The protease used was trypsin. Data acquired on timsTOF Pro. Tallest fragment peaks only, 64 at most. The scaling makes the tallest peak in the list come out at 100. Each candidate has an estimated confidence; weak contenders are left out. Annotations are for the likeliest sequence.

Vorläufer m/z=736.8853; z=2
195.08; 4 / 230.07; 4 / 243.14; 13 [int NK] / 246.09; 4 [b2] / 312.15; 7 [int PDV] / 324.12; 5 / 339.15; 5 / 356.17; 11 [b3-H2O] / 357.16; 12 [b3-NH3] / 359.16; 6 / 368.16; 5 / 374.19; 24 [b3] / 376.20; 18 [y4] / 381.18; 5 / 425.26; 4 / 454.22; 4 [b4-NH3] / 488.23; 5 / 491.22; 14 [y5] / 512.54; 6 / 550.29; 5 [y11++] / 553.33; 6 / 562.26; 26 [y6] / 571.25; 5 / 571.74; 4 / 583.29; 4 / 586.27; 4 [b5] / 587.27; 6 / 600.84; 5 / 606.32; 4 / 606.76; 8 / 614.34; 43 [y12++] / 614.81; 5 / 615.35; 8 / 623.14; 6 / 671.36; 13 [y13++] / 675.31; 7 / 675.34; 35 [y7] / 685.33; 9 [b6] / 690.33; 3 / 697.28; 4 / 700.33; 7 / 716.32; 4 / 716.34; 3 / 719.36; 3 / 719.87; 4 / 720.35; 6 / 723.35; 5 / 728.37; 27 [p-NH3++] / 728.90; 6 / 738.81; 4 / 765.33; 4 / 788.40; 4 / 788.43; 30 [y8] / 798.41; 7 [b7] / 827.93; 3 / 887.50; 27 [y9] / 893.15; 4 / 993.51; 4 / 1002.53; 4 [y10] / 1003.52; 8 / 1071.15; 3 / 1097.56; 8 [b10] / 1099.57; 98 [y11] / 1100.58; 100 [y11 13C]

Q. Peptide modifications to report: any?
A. Modifications to report: none.

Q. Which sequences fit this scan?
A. MNKPDVIIADGSGR
Confidence in the match: 0.99

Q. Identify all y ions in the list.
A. y4, y5, y6, y7, y8, y9, y10, y11, y12 and y13.

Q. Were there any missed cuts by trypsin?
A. None present.